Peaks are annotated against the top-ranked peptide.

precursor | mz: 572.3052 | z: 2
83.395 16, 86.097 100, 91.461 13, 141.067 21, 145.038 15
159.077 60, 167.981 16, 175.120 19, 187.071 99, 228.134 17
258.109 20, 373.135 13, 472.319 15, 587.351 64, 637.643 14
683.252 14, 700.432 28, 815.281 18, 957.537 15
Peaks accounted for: 175.12: y1; 472.32: y4; 587.35: y5; 700.43: y6; 957.54: y9; 187.07: b2; 258.11: b3; 373.14: b4; 159.08: a2; 86.10: imm. L/I
First choice: ADADAIDLIAR
Conf.: high, 99%
Also possible: none
Calculated monoisotopic mass: 1142.5932 Da; Precursor mass error: +2.4 ppm; Intensity explained: 75%; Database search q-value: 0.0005; Protein match: Protein kinase domain-containing protein (SMACR_04408, A0A8S8ZN98); Organism: Sordaria macrospora

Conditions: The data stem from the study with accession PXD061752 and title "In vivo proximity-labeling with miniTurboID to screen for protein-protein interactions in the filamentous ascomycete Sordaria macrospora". This one is from Sordaria macrospora. Recorded for this sample: material: mycelium, biotin affinity-enriched proteins; medium: Biomalt maize medium. The protease here was trypsin. The spectra were recorded on Q Exactive HF. The software merged each recognised isotope cluster into one peak at charge 1.